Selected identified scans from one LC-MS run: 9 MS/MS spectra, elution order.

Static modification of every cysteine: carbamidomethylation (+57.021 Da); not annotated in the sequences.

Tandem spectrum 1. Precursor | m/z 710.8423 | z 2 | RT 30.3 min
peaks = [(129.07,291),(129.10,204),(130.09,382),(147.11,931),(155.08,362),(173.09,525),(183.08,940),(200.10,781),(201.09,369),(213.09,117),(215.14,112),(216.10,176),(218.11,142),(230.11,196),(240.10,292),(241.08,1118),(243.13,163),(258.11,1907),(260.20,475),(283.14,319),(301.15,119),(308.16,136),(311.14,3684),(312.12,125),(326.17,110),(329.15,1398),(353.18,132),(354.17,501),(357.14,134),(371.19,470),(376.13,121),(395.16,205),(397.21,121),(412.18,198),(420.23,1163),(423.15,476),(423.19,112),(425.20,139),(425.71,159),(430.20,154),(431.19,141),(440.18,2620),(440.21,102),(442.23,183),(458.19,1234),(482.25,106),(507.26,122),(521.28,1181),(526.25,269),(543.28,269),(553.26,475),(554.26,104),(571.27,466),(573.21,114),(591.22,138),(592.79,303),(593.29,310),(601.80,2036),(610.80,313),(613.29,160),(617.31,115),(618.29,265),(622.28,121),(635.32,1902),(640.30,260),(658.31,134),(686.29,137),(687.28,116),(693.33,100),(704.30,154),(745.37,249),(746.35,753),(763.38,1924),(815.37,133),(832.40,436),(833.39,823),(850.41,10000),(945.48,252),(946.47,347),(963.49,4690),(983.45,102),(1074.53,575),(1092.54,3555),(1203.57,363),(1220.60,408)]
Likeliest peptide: EAQELSQNTCIK
How sure: confident
Peaks accounted for:
y1-H2O: 129.10
y1-NH3: 130.09
y1: 147.11
a2: 173.09
b2-H2O: 183.08
internal AQ: 200.10
b2: 201.09
internal EL-CO: 215.14
internal SQ: 216.10
internal QE-CO: 230.11
internal QE-H2O: 240.10
internal EL: 243.13
internal QE: 258.11
y2: 260.20
a3: 301.15
b3-H2O: 311.14
b3-NH3: 312.12
b3: 329.15
internal QEL-H2O: 353.18
internal QEL: 371.19
internal NTC: 376.13
y3: 420.23
y7 2+: 425.71
a4: 430.20
internal SQNT: 431.19
b4-H2O: 440.18
internal AQEL: 442.23
b4: 458.19
y8 2+: 482.25
y4: 521.28
a5: 543.28
b5-H2O: 553.26
b5: 571.27
y10-H2O 2+: 601.80
y10 2+: 610.80
y5-H2O: 617.31
y5-NH3: 618.29
y5: 635.32
b6-H2O: 640.30
b6: 658.31
y6-H2O: 745.37
y6-NH3: 746.35
y6: 763.38
y7-H2O: 832.40
y7-NH3: 833.39
y7: 850.41
y8-H2O: 945.48
y8-NH3: 946.47
y8: 963.49
b9-H2O: 983.45
y9-H2O: 1074.53
y9: 1092.54
y10-NH3: 1203.57
y10: 1220.60

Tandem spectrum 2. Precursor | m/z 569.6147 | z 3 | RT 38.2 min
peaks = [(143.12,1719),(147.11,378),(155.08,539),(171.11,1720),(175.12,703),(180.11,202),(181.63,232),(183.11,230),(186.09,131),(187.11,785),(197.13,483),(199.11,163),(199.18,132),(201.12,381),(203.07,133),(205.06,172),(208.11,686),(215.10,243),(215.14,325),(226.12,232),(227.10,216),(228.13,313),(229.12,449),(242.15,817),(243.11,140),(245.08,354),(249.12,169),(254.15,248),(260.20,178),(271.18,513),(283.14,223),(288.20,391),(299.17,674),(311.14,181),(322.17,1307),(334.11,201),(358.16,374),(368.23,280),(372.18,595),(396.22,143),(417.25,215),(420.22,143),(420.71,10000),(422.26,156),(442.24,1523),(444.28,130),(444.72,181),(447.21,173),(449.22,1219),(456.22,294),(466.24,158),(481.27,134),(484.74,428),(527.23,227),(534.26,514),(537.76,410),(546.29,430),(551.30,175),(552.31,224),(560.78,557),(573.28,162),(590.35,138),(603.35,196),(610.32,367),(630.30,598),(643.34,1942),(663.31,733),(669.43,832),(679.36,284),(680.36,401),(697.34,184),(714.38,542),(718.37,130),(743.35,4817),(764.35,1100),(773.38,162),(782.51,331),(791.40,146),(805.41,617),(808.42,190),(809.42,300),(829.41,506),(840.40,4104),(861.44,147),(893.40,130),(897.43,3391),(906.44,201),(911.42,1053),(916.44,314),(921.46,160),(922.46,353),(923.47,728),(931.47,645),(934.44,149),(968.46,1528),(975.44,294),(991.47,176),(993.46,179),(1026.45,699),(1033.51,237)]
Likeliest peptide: ELKEQYSDAPEEIR
How sure: fairly confident
Peaks accounted for:
y1: 175.12
a2: 215.14
y2-NH3: 271.18
y2: 288.20
y5 2+: 322.17
y3: 417.25
y4: 546.29
b5-H2O: 610.32
y5: 643.34
y6: 714.38
b6-H2O: 773.38
b6: 791.40
y7: 829.41
y8: 916.44
b8-H2O: 975.44
b8: 993.46

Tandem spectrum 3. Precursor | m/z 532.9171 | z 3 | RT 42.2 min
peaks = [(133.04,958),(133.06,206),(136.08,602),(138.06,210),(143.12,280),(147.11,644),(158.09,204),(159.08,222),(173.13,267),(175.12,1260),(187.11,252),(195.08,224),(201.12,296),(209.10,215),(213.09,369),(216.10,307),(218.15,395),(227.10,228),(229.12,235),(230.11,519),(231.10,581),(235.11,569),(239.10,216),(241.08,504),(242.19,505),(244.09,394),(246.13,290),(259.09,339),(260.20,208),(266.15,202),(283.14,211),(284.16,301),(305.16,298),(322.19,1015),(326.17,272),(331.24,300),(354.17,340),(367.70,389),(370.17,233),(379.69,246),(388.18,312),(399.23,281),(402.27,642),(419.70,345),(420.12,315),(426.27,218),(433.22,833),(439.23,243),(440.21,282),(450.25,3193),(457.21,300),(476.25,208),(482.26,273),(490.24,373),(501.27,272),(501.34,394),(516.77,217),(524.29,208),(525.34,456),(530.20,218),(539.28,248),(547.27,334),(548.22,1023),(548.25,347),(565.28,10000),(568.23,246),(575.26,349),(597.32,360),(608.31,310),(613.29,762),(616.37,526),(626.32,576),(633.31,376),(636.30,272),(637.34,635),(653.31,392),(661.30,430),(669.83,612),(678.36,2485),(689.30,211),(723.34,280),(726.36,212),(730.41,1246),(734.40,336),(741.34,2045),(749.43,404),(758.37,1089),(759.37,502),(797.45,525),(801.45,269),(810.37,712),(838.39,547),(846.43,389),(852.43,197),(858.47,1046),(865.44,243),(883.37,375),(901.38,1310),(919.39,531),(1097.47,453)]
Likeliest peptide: EEIKGSDCIDQFR
How sure: confident
Peaks accounted for:
immonium C(cam): 133.04
y1-NH3: 158.09
y1: 175.12
internal ID-CO: 201.12
internal DQ-CO: 216.10
internal ID: 229.12
a2: 231.10
b2-H2O: 241.08
internal IK: 242.19
internal DQ: 244.09
b2: 259.09
y4 2+: 283.14
y2-NH3: 305.16
y2: 322.19
b3-H2O: 354.17
internal KGSD: 388.18
y6 2+: 419.70
internal GSDC: 420.12
y3-NH3: 433.22
y3: 450.25
b4-H2O: 482.26
b5-H2O: 539.28
y4-H2O: 547.27
y4-NH3: 548.25
y4: 565.28
y10 2+: 613.29
b6-H2O: 626.32
y11 2+: 669.83
y5: 678.36
b7-H2O: 741.34
y6: 838.39
b8-H2O: 901.38
b8: 919.39
y9: 1097.47

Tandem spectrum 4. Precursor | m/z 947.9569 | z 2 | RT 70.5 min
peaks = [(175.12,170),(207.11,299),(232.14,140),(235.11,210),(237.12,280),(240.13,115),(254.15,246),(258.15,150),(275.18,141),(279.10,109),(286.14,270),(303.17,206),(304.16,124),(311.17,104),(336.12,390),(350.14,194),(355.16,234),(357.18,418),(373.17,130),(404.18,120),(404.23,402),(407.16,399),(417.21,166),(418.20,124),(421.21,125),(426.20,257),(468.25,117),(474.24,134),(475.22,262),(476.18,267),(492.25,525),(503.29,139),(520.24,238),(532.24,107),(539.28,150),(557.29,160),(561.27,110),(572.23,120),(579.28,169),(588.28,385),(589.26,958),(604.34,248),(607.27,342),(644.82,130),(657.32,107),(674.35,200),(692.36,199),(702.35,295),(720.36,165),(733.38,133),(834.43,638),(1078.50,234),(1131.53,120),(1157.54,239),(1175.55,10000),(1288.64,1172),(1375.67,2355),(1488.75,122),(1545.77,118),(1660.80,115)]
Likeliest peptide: AYDGLSLPEDTETVTAGR
How sure: confident
Peaks accounted for:
y1: 175.12
a2: 207.11
y2: 232.14
b2: 235.11
internal GLS-H2O: 240.13
internal GLS: 258.15
internal YD: 279.10
internal DGL: 286.14
internal YDG: 336.12
b3: 350.14
internal DGLS: 373.17
y4: 404.23
b4: 407.16
a5: 492.25
y5: 503.29
b5: 520.24
y11-H2O 2+: 579.28
y11 2+: 588.28
b6-H2O: 589.26
y6: 604.34
b6: 607.27
y12 2+: 644.82
a7: 692.36
b7-H2O: 702.35
b7: 720.36
y7: 733.38
y8: 834.43
y10: 1078.50
y11-H2O: 1157.54
y11: 1175.55
y12: 1288.64
y13: 1375.67
y14: 1488.75
y15: 1545.77
y16: 1660.80

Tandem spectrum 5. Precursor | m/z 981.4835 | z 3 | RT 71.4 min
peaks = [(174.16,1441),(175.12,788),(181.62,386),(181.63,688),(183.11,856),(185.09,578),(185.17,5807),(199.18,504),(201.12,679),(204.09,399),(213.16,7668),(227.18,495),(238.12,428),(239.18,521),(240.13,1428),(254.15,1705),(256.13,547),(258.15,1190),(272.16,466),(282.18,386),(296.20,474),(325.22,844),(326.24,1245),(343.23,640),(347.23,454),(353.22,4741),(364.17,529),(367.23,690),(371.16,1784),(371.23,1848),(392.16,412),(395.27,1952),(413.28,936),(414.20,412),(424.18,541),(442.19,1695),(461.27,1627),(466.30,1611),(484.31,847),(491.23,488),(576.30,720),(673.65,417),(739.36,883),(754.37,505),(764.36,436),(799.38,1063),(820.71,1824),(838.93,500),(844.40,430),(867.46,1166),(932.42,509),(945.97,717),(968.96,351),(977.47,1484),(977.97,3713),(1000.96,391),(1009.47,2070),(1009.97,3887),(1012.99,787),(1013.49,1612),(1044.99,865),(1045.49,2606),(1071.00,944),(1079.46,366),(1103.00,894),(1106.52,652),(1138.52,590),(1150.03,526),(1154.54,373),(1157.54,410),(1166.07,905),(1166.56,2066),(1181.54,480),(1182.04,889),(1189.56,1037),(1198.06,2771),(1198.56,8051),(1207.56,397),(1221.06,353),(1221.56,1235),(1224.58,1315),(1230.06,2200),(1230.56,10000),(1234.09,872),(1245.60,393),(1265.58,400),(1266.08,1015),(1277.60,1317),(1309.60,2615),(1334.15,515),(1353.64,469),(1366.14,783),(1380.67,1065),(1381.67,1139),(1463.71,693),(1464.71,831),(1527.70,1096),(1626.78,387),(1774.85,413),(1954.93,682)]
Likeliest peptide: VIISAPSADAPM[Oxidation]FVM[Oxidation]GVNQDKYDNSLK
How sure: confident
Peaks accounted for:
a2: 185.17
b2: 213.16
internal SAP-H2O: 238.12
internal ISA-H2O: 254.15
internal SAP: 256.13
internal ISA: 272.16
b3: 326.24
y3: 347.23
internal PSAD: 371.16
internal PM[Oxidation]F: 392.16
b4-H2O: 395.27
b4: 413.28
internal PSADA: 442.19
y4: 461.27
b5-H2O: 466.30
b5: 484.31
internal PM[Oxidation]FV: 491.23
y5: 576.30
y6: 739.36
y13 2+: 764.36
y7: 867.46
y17-CH4SO 2+: 977.47
y17-NH3 2+: 1000.96
y17 2+: 1009.47
y17 2+ isotope: 1009.97
y18-CH4SO 2+: 1012.99
y18-CH4SO 2+ isotope: 1013.49
y18 2+: 1044.99
y21 2+: 1181.54
y21 2+ isotope: 1182.04
y22-CH4SO 2+: 1198.06
y10-NH3: 1207.56
y22-H2O 2+: 1221.06
y22-NH3 2+: 1221.56
y10: 1224.58
y22 2+: 1230.06
y23 2+: 1265.58
y23 2+ isotope: 1266.08
y12: 1380.67
y12 isotope: 1381.67
y13-CH4SO: 1463.71
y13-CH4SO isotope: 1464.71
y13: 1527.70
y14: 1626.78

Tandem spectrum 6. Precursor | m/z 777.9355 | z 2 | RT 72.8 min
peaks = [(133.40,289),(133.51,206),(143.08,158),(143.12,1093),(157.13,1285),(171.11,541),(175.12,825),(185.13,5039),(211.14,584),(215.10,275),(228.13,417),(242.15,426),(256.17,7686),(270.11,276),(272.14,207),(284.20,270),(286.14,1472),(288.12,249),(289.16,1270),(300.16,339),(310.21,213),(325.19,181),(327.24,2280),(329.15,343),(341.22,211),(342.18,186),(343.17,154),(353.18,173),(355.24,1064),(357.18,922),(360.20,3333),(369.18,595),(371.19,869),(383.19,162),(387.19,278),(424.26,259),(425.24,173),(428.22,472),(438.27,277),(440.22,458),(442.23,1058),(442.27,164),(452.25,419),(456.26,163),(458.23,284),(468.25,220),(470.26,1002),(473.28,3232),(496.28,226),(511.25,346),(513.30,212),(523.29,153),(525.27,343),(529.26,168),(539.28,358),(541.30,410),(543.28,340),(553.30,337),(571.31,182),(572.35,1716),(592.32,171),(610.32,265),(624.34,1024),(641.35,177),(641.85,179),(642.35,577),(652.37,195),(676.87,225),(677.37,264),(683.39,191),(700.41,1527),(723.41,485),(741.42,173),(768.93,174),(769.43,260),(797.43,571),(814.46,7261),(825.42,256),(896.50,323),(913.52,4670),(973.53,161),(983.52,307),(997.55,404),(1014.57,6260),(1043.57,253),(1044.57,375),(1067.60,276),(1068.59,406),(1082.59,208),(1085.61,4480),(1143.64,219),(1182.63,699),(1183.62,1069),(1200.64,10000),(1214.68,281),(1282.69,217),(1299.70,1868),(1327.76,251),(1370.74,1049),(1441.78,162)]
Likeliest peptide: LAAVDATVNQVLANR
How sure: confident
Peaks accounted for:
internal AA: 143.08
internal AV-CO: 143.12
a2: 157.13
internal AV: 171.11
y1: 175.12
b2: 185.13
internal VD: 215.10
internal QV: 228.13
internal AAV: 242.15
b3: 256.17
internal DAT-H2O: 270.11
y2-NH3: 272.14
internal VLA: 284.20
internal AVD: 286.14
internal DAT: 288.12
y2: 289.16
a4: 327.24
internal QVL: 341.22
internal VNQ: 342.18
y3-NH3: 343.17
b4: 355.24
internal AAVD: 357.18
y3: 360.20
internal VDAT: 387.19
a5: 442.27
b5-H2O: 452.25
y4-NH3: 456.26
b5: 470.26
y4: 473.28
a6: 513.30
b6-H2O: 523.29
b6: 541.30
y5: 572.35
b7-H2O: 624.34
y12-H2O 2+: 641.35
y12-H2O 2+ isotope: 641.85
b7: 642.35
y13-H2O 2+: 676.87
y13-H2O 2+ isotope: 677.37
y6-NH3: 683.39
y6: 700.41
b8-H2O: 723.41
b8: 741.42
precursor-H2O 2+: 768.93
precursor-H2O 2+ isotope: 769.43
y7-NH3: 797.43
y7: 814.46
y8-NH3: 896.50
y8: 913.52
b10: 983.52
y9-NH3: 997.55
y9: 1014.57
y10-H2O: 1067.60
y10-NH3: 1068.59
b11: 1082.59
y10: 1085.61
y11-H2O: 1182.63
y11-NH3: 1183.62
y11: 1200.64
y12-NH3: 1282.69
y12: 1299.70
y13: 1370.74
y14: 1441.78

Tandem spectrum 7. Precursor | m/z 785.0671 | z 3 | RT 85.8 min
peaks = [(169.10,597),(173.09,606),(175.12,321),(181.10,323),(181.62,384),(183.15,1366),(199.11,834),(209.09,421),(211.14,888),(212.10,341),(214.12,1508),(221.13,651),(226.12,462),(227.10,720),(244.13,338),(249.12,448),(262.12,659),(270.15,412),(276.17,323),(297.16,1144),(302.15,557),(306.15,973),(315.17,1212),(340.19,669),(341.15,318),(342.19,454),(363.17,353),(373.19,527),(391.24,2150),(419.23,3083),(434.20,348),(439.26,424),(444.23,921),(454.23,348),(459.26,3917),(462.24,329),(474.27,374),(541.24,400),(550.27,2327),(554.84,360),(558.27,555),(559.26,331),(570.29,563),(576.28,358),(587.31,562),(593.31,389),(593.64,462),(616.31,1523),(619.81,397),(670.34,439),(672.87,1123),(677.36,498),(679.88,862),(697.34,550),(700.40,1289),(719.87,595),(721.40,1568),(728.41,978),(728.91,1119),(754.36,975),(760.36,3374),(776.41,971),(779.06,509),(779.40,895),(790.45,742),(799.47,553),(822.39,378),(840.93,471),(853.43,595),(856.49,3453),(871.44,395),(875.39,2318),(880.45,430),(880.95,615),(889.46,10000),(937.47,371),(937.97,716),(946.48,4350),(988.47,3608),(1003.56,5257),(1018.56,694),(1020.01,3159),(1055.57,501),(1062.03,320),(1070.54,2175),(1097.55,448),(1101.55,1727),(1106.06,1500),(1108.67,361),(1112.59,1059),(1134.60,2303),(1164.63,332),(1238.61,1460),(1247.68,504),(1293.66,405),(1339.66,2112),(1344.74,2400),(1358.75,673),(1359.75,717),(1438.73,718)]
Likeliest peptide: AAATFNPELVTHILDGSPENTR
How sure: confident
Peaks accounted for:
internal AT: 173.09
y1: 175.12
internal NP: 212.10
b3: 214.12
internal TF-CO: 221.13
internal AAT-H2O: 226.12
internal AAT: 244.13
internal TF: 249.12
internal FN: 262.12
y2: 276.17
b4-H2O: 297.16
b4: 315.17
internal PEL: 340.19
internal NPE: 341.15
internal TFN: 363.17
y3-NH3: 373.19
internal ATFN: 434.20
internal PELV: 439.26
b5-H2O: 444.23
internal NPEL: 454.23
b5: 462.24
b6-H2O: 558.27
b6-NH3: 559.26
b6: 576.28
y5: 616.31
y11 2+: 619.81
y12 2+: 670.34
internal PELVTH: 677.36
y13 2+: 719.87
y7: 760.36
y14 2+: 776.41
precursor-H2O 3+: 779.06
precursor-NH3 3+: 779.40
y15 2+: 840.93
y8: 875.39
y16-H2O 2+: 880.45
y16-NH3 2+: 880.95
y16 2+: 889.46
y17-H2O 2+: 937.47
y17-NH3 2+: 937.97
y17 2+: 946.48
y9: 988.47
y18 2+: 1020.01
y19-NH3 2+: 1062.03
y19 2+: 1070.54
y10: 1101.55
y20 2+: 1106.06
y11: 1238.61
y12: 1339.66
y13: 1438.73
Likely interfering peptide: EPPLMFGVLQPNTK (2+), giving b2 227.10, y4 459.26, y5 587.31, y6 700.40, y7 799.47, y8 856.49, b8 871.44, y9 1003.56, y10 1134.60, y11 1247.68, y12 1344.74

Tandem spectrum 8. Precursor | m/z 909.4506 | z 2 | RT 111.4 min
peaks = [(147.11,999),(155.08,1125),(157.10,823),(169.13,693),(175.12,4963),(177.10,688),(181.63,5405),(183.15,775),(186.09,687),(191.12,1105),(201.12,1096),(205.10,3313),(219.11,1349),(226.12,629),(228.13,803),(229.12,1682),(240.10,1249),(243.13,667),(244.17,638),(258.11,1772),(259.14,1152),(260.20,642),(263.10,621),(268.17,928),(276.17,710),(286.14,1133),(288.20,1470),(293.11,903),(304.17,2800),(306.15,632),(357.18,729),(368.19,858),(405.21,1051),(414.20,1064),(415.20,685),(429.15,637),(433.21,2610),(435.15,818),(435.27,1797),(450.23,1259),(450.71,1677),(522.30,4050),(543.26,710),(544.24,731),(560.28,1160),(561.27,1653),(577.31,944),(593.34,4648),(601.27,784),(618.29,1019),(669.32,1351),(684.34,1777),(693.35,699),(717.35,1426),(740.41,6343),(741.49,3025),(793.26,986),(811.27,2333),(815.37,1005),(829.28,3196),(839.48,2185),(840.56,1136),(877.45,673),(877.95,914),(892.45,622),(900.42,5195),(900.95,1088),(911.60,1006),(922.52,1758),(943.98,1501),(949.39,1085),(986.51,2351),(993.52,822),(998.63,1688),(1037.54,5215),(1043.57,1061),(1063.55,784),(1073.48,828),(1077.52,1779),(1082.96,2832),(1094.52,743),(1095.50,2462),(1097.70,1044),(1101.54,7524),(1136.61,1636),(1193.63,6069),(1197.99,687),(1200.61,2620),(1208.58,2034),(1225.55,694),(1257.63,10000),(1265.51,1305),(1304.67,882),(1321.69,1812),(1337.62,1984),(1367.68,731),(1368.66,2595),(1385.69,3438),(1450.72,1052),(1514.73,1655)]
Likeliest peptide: FGVEQGVDM[Oxidation]VFASFIR
How sure: confident
Peaks accounted for:
internal GV: 157.10
y1: 175.12
a2: 177.10
internal QG: 186.09
internal FA-CO: 191.12
internal VE-CO: 201.12
b2: 205.10
internal FA: 219.11
internal VE: 229.12
internal EQ-H2O: 240.10
internal EQ: 258.11
a3: 276.17
internal GVE: 286.14
y2: 288.20
b3: 304.17
internal FAS: 306.15
internal VEQ: 357.18
a4: 405.21
internal GVEQ: 414.20
b4-H2O: 415.20
b4: 433.21
y3: 435.27
y4: 522.30
b5-H2O: 543.26
b5-NH3: 544.24
b5: 561.27
y5: 593.34
b6-NH3: 601.27
b6: 618.29
y12-H2O 2+: 684.34
y12 2+: 693.35
b7: 717.35
y6: 740.41
y7: 839.48
precursor-CH4SO 2+: 877.45
precursor-CH4SO 2+ isotope: 877.95
y8-CH4SO: 922.52
y8: 986.51
y9-CH4SO: 1037.54
y9: 1101.54
y10-CH4SO: 1136.61
y11-CH4SO: 1193.63
y10: 1200.61
b11: 1225.55
y11: 1257.63
y12-CH4SO: 1321.69
y12-H2O: 1367.68
y12-NH3: 1368.66
y12: 1385.69
y13: 1514.73

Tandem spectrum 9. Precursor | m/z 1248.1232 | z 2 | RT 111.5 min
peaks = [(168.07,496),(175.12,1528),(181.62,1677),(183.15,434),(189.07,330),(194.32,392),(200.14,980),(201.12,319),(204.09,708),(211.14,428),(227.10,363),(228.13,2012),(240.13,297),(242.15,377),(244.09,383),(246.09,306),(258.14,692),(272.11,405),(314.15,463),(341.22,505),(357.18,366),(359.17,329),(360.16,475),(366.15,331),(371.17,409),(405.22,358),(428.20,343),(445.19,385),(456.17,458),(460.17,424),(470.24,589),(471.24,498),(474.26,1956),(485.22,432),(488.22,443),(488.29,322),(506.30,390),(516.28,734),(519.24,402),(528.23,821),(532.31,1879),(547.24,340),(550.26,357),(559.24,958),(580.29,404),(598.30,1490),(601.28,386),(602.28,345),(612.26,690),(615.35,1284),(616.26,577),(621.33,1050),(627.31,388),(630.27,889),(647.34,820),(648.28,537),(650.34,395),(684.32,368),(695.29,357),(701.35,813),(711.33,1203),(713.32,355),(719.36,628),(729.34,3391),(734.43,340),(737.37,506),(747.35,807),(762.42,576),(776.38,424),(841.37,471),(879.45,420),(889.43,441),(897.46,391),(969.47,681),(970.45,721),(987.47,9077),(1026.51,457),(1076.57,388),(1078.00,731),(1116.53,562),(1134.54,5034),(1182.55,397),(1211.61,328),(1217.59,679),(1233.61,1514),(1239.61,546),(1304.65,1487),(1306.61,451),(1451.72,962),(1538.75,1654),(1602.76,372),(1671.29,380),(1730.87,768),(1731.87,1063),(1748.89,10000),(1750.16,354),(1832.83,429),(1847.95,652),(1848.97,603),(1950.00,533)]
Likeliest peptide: GIGMGMTVPISFAVFPNEDGSLQK
How sure: confident
Peaks accounted for:
internal PI-CO: 183.15
internal GM: 189.07
a3: 200.14
internal TV: 201.12
internal PI: 211.14
b3: 228.13
internal LQ: 242.15
internal NE: 244.09
internal GMG: 246.09
y2-NH3: 258.14
b4: 359.17
internal SFAV: 405.22
internal PNED: 456.17
internal FPNE: 488.22
internal PISFA: 516.28
a6: 519.24
y5: 532.31
b6: 547.24
internal PISFAV: 615.35
b7-H2O: 630.27
y6: 647.34
b7: 648.28
a8: 719.36
b8-H2O: 729.34
b8: 747.35
y7: 776.38
y9-H2O: 969.47
y9-NH3: 970.45
y9: 987.47
b11-H2O: 1026.51
y10-H2O: 1116.53
y10: 1134.54
y11: 1233.61
precursor-NH3 2+: 1239.61
y12: 1304.65
y13: 1451.72
y14: 1538.75
y16-H2O: 1730.87
y16-NH3: 1731.87
y16: 1748.89
y17: 1847.95

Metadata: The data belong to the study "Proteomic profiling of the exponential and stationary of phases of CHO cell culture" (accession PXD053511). Sample organism: Cricetulus griseus. A non-antibody-producing CHO-K1GS cell line was grown in shake flasks to compare the proteome of exponential and stationary growth phases. Cells were harvested at 96 h (exponential, n = 4 flasks) and at 168 h (stationary, n = 4 flasks) after seeding. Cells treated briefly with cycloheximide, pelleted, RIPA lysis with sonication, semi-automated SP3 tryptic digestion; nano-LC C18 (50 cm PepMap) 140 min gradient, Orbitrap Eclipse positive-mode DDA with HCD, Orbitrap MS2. Experimental condition: strain: CHO-K1GS (non-antibody producing); material: cell pellet; medium: CD FortiCHO with 4 mM L-glutamine; treatment: cycloheximide before harvest; dose: 100 µg/ml for 5 min; time: 96 h (exponential phase). Proteins were proteolysed with trypsin. Fragmentation by HCD; spectra measured on Orbitrap Eclipse.